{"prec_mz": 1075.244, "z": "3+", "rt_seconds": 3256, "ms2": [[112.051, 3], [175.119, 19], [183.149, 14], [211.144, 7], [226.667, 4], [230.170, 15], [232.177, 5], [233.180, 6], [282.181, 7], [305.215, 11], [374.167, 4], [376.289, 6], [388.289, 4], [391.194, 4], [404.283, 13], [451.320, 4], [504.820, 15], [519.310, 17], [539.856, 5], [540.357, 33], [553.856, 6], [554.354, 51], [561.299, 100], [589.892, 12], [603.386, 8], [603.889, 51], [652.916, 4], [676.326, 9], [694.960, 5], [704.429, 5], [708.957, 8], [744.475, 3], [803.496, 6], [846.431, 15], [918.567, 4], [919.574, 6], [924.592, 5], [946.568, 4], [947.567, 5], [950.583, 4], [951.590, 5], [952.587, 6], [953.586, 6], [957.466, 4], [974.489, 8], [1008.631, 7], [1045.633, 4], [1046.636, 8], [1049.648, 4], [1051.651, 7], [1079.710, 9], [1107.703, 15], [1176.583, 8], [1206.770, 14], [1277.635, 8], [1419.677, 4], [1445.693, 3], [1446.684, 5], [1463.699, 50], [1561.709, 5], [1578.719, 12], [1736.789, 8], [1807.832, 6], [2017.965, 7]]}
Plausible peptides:
  (+304.21)-VDK(+304.21)GVVPLAGTDGETTTQGLDGLSER [0.99]
Chemical formula: C125[13C]14H233N33[15N]4O49 | Theoretical neutral mass: 3222.7229 Da | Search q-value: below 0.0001 | Precursor neutral mass: 3222.710 Da
Fragment ions: 175.119 y1 | 391.194 y3 | 561.299 y5 | 676.326 y6 | 846.431 y8 | 974.489 y9 | 1176.583 y11 | 1277.635 y12 | 1463.699 y14 | 1578.719 y15 | 1736.789 y17 | 1807.832 y18 | 2017.965 y20 | 404.283 b1 | 519.310 b2 | 1008.631 b4 | 504.820 b4^2 | 1107.703 b5 | 554.354 b5^2 | 1206.770 b6 | 603.889 b6^2 | 708.957 b8^2 | 744.475 b9^2 | 374.167 y3-17 | 957.466 y9-17 | 1445.693 y14-18 | 1561.709 y15-17 | 376.289 a1 | 1079.710 a5 | 183.149 int(PL-28) | 211.144 int(PL) | 282.181 int(PLA) | 704.429 int(DK(+304.21)GV) | 305.215 intact tag | 1446.684 y14-18 isotope

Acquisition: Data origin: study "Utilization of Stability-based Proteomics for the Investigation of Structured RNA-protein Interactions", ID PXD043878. Species of origin: Homo sapiens. Experimental condition: strain: LNCaP; material: nuclear lysate. Protease used: trypsin. Note that the data were acquired on Orbitrap Exploris 480 with HCD fragmentation.